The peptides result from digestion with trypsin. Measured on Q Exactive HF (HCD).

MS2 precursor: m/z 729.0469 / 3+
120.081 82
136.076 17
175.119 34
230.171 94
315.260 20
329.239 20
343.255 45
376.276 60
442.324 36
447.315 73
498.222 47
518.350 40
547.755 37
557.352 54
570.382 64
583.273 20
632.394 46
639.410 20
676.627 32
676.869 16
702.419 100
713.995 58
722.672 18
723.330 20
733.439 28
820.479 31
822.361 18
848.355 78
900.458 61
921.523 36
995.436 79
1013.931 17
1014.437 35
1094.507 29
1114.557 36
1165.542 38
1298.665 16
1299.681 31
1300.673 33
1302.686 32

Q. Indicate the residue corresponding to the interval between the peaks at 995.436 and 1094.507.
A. The distance between the peaks is 99.071, which fits the residue mass of valine (V), 99.068.

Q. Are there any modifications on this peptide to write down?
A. Yes, modified as follows: a TMT 6/10/11-plex tag on the N-terminus and a TMT 6/10/11-plex tag on K16.

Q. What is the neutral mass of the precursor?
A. The m/z less the proton mass (1.00728), all multiplied by 3, is 2184.119 Da.

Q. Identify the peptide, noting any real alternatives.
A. [TMT6plex]-MDENEFVAVTSTNAAK[TMT6plex] (confidence 99%)

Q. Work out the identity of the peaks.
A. 230.171 -> whole tag, 120.081 -> imm. F, 995.436 -> b6, 447.315 -> y2, 376.276 -> y1, 632.394 -> y4, 518.350 -> y3, 1165.542 -> b8, 921.523 -> y7, 820.479 -> y6, 1094.507 -> b7, 733.439 -> y5

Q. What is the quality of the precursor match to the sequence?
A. The error is +2.3 ppm relative to the theoretical m/z of 729.0452.